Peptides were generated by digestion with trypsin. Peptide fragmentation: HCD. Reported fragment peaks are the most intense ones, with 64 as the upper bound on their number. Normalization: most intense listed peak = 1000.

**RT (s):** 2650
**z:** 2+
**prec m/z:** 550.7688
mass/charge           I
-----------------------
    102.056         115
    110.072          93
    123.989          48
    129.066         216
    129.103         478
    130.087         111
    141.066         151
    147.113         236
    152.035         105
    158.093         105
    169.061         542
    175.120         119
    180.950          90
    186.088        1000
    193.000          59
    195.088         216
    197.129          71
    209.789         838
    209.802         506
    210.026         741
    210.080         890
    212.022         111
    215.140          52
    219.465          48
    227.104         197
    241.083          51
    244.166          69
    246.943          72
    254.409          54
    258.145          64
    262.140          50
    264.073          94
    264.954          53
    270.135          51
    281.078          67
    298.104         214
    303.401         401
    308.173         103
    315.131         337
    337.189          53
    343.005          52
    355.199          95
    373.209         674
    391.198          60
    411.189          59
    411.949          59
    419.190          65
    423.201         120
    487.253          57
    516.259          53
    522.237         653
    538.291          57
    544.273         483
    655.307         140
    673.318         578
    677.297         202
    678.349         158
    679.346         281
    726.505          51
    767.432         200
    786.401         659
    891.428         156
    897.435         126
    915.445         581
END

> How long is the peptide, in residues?
The peptide is 10 residues long.

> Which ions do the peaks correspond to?
147.113 y1; 373.209 y3; 487.253 y4; 544.273 y5; 673.318 y6; 786.401 y7; 915.445 y8; 186.088 b2; 315.131 b3; 129.103 y1-H2O; 130.087 y1-NH3; 258.145 y2-H2O; 355.199 y3-H2O; 655.307 y6-H2O; 897.435 y8-H2O; 169.061 b2-NH3; 298.104 b3-NH3; 411.189 b4-NH3; 158.093 a2; 227.104 PE internal; 102.056 immonium E

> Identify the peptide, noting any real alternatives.
#1 GQEIEGNPEK 0.99

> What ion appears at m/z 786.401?
The peak at m/z 786.401 belongs to y7, i.e. the last 7 residues (IEGNPEK), charge 1+.

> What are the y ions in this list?
y1, y3, y4, y5, y6, y7 and y8.

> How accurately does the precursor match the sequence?
The m/z calculates to 550.7646, so the error is +7.7 ppm.

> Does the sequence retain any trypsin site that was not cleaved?
No missed cleavages.